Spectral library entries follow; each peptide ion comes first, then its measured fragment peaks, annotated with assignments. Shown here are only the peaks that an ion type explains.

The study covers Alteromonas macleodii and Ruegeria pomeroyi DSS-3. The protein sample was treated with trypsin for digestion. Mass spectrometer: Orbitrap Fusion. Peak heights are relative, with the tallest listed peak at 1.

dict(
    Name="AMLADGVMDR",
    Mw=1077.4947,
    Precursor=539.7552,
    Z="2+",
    mz=[876.42,763.34,692.30,577.28,520.25,421.19,404.16,316.17,300.16,290.15,273.12,272.12,244.09,203.08,175.12,175.09,158.09,157.11],
    intensity=[0.77,1.00,0.70,0.99,0.07,0.17,0.14,0.21,0.12,0.06,0.17,0.06,0.08,0.86,0.83,0.91,0.14,0.05],
    ion=["y8","y7","y6","y5","y4","y3","y3-NH3","b3","int. LAD","y2","y2-NH3","int. DGV","int. ADG","b2","y1","a2","y1-NH3","y1-H2O"]
)
Match confidence: firm

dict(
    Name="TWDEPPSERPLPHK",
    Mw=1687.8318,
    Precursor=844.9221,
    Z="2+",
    mz=[1542.74,1401.71,1308.62,1286.68,1280.62,1157.64,1140.62,1098.48,1060.59,963.53,835.92,794.40,747.47,701.35,643.85,634.84,591.36,579.32,570.32,567.29,532.20,530.80,521.79,514.19,504.21,431.16,411.19,403.16,385.15,381.22,363.21,342.13,302.11,288.13,284.17,270.12,266.16,260.14,245.08,235.12,227.10,207.12,199.11,159.09],
    intensity=[0.02,0.36,0.17,0.12,0.10,1.00,0.09,0.02,0.38,0.06,0.08,0.02,0.09,0.04,0.08,0.15,0.04,0.85,0.14,0.04,0.11,0.12,0.02,0.02,0.06,0.02,0.02,0.51,0.04,0.24,0.05,0.04,0.11,0.45,0.05,0.02,0.05,0.61,0.05,0.18,0.02,0.02,0.02,0.06],
    ion=["b13","y12","b11","y11","a11","y10","y10-NH3","b9","y9","y8","prec-H2O^2+","y13^2+","y6","y12^2+","y11^2+","y11-H2O^2+","y5","y10^2+","y10-H2O^2+","int. PPSER","b4","y9^2+","y9-H2O^2+","b4-H2O","a4","int. WDE","int. EPPS","b3","b3-H2O","y3","y3-H2O","int. DEP","int. WD","b2","y2","b2-H2O","y2-H2O","a2","int. DE","int. PH","int. EP","int. PH-CO","int. EP-CO","imm(W)"]
)
Match confidence: firm

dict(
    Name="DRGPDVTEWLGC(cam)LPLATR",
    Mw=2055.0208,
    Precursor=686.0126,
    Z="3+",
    mz=[1226.58,1186.63,1169.56,1141.56,1056.47,1028.48,1000.56,887.48,870.39,842.40,830.45,741.36,723.34,670.42,640.30,585.28,557.34,541.24,540.31,528.74,460.29,426.70,362.17,347.20,331.14,330.18,282.18,279.17,276.17,272.13,231.10,218.06,213.09,211.14,203.10,201.12,185.13,185.09,183.15,183.11,175.12,171.11,159.09,157.13,155.08],
    intensity=[0.05,0.06,0.07,0.06,0.36,0.11,0.24,1.00,0.68,0.08,0.17,0.09,0.06,0.17,0.11,0.02,0.80,0.16,0.07,0.08,0.06,0.02,0.05,0.06,0.06,0.02,0.03,0.11,0.03,0.02,0.03,0.07,0.05,0.13,0.04,0.05,0.05,0.02,0.11,0.02,0.20,0.02,0.65,0.05,0.02],
    ion=["b11","y10","b10","a10","b9","a9","y9","y8","b8","a8","y7","b7","b7-H2O","y6","b6","b10^2+","y5","b5","y5-NH3","b9^2+","y4","b8-H2O^2+","b7-H2O^2+","y3","int. LGC(cam)","y3-NH3","int. PLA","y5^2+","y2","b2","int. TE","int. GC(cam)","int. PD","int. LP","int. TE-CO","int. VT","int. LA","int. PD-CO","int. LP-CO","int. VT-H2O","y1","int. LG","imm(W)","int. LA-CO","int. GP"]
)
Match confidence: firm